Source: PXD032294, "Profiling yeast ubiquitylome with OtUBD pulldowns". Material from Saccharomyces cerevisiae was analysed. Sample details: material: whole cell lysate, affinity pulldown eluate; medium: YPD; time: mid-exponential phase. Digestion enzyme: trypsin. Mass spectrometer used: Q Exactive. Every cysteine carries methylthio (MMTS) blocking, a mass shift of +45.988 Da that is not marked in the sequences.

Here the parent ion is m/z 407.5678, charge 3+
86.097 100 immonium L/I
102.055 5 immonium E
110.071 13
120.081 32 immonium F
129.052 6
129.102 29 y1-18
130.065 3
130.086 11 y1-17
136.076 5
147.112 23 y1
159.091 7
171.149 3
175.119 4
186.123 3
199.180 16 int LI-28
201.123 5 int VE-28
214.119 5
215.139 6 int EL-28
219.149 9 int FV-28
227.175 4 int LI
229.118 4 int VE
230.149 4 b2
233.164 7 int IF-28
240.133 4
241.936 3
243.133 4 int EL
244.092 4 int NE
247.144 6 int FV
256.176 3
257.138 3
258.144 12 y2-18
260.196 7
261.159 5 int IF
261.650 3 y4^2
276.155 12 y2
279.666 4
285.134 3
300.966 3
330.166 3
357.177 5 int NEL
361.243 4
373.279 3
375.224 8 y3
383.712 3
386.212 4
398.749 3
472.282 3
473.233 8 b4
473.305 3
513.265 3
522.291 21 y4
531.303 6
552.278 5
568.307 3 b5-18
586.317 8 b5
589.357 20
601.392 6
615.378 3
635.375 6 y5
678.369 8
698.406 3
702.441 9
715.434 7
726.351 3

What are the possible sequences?
TKNELIFVEK
Chance of being right: 99%

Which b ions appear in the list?
b2, b4 and b5.

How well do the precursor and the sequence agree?
Against the calculated m/z of 407.5677, the error is +0.3 ppm.